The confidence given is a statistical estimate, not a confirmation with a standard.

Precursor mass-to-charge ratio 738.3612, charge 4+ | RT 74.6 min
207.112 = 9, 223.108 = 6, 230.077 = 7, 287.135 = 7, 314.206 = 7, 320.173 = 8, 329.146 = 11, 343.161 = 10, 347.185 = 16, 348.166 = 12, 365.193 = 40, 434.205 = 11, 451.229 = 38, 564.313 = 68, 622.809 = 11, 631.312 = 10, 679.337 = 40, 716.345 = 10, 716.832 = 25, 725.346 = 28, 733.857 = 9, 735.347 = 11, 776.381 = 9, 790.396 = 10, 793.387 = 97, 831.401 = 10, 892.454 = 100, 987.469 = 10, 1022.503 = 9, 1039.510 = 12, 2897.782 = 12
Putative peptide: QVHPDTGISSK(cam)AMGIMNSFVNDIFER [outside chance]
Neutral mass: 2949.416 Da
Peak identities: 892.454 (y7) | 793.387 (y6) | 564.313 (y4) | 365.193 (b3) | 679.337 (y5) | 451.229 (y3) | 725.346 (b14-NH3 2+) | 347.185 (b3-H2O) | 1039.510 (y8) | 348.166 (b3-NH3) | 735.347 (b7) | 329.146 (internal-VND) | 434.205 (y3-NH3) | 790.396 (b15 2+) | 631.312 (b12-NH3 2+) | 831.401 (b8-NH3) | 343.161 (internal-NDI) | 1022.503 (b10) | 733.857 (b14 2+) | 287.135 (y2-NH3) | 230.077 (internal-ND)

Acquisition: The sample was obtained from Homo sapiens. Sample conditions: material: skin, inner arm (sun-protected); extract: cellular fraction (NaCl/CHAPS). The digesting enzyme was trypsin. Acquisition instrument: LTQ Orbitrap Velos.